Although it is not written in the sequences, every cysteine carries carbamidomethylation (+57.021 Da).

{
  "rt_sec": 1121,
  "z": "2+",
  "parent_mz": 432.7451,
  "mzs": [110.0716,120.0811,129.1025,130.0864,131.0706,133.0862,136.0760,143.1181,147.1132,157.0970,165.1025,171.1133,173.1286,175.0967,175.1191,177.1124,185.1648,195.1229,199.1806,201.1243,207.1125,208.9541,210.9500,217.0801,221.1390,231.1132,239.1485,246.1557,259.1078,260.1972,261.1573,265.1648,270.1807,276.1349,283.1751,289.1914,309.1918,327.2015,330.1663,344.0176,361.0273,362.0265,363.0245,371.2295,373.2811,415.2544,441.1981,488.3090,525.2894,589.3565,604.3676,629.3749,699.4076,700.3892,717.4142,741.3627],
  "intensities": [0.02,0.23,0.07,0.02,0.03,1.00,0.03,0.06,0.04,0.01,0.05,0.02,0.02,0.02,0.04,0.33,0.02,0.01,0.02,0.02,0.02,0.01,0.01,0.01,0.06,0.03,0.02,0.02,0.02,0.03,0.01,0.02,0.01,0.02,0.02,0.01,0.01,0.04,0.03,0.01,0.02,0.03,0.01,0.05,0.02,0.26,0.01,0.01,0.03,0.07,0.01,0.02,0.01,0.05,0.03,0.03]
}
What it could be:
* FQTDLLK (confidence 99%)
Modified residues: none | Formula: C40H65N9O12 | Monoisotopic mass: 863.4753 Da | From protein: Haem-binding uptake Tiki superfamily ChaN domain-containing protein (VC_2004, Q9KQJ4) | Protein positions: 87-93 | Species: Vibrio cholerae | Precursor neutral mass: 863.476 Da
Fragment ions: immonium F at 120.08; y1-H2O at 129.10; y1-NH3 at 130.09; y1 at 147.11; b2-NH3 at 259.11; y2 at 260.20; b2 at 276.13; y3 at 373.28; y4 at 488.31; y5 at 589.36; y6-H2O at 699.41; y6-NH3 at 700.39; y6 at 717.41

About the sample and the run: The specimen is from Vibrio cholerae O1 biovar El Tor str. N16961. Experimental condition: strain: N16961; material: membrane fraction; fraction: gel band 10. The protease here was trypsin. Note that the instrument was Orbitrap Fusion Lumos.